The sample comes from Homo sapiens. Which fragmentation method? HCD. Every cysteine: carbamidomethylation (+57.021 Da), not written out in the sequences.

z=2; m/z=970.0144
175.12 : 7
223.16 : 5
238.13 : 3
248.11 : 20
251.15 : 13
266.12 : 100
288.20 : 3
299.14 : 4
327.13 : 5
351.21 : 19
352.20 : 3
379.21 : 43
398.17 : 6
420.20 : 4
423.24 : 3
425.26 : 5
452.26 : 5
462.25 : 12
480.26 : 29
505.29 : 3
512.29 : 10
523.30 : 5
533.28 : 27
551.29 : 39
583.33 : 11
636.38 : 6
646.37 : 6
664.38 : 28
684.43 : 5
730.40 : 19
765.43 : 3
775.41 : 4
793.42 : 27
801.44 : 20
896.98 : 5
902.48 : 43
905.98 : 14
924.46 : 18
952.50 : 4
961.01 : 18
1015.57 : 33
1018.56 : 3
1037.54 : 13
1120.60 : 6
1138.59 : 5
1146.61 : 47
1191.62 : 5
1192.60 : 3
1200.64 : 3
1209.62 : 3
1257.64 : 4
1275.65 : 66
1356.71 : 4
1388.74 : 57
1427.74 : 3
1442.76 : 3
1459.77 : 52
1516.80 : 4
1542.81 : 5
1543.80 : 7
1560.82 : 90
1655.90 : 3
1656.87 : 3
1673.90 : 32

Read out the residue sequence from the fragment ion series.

The precursor at m/z 970.0144 with charge 2+ has a neutral mass of 1938.014 Da.

In the y series, reading runs from the C-terminus and begins at water plus a proton (19.018):
y1 175.12: +156.10 = R
y2 288.20: +113.08 = L/I
y3 425.26: +137.06 = H
y4 512.29: +87.03 = S
y5 583.33: +71.04 = A
y6 730.40: +147.07 = F
y7 801.44: +71.04 = A
y8 902.48: +101.04 = T
y9 1015.57: +113.09 = L/I
y10 1146.61: +131.04 = M
y11 1275.65: +129.04 = E
y12 1388.74: +113.09 = L/I
y13 1459.77: +71.03 = A
y14 1560.82: +101.05 = T
y15 1673.90: +113.08 = L/I
Last y -> MH+ (whole peptide): 265.12 = possibly H + Q

b series (read from the N-terminus; start 1.007, a proton):
b? 266.12: +265.11 = possibly H + Q
b? 379.21: +113.09 = L/I
b? 480.26: +101.05 = T
b? 551.29: +71.03 = A
b? 664.38: +113.09 = L/I
b? 793.42: +129.04 = E
b? 924.46: +131.04 = M
b? 1037.54: +113.08 = L/I
b? 1138.59: +101.05 = T
b? 1209.62: +71.03 = A
b? 1356.71: +147.09 = F
b? 1427.74: +71.03 = A

Putting the steps together: <265.11>LTALEMLTAFASHLR. This is not a full sequence. Leu and Ile weigh the same, so both are written L.

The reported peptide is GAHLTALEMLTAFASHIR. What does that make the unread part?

GAH weighs 265.117, for the gap of 265.11.
The peptide's calculated mass is 1938.015 Da.

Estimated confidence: high
Peak labels:
b3	266.12
y14	1560.82
y11	1275.65
y12	1388.74
y13	1459.77
y10	1146.61
y8	902.48
b4	379.21
b6	551.29
y9	1015.57
y15	1673.90
b5	480.26
b7	664.38
b8	793.42
b6-H2O	533.28
y7	801.44
b3-H2O	248.11
y6	730.40
a4	351.21
b9	924.46
precursor-H2O++	961.01
y16++	905.98
b10	1037.54
HL internal	251.15
b5-H2O	462.25
y5	583.33
y4	512.29
y1	175.12
y14-NH3	1543.80
a7	636.38
b7-H2O	646.37
y14-H2O	1542.81
b11	1138.59
HL-CO internal	223.16
a6	523.30
y16-H2O++	896.98
b12-H2O	1191.62
y3	425.26
a5	452.26
y11-H2O	1257.64
b8-H2O	775.41
b13	1356.71
y2	288.20
b12	1209.62
a3	238.13
y15-H2O	1655.90
y13-NH3	1442.76
HLT internal	352.20
b14	1427.74
AHLT internal	423.24
a8	765.43
y15-NH3	1656.87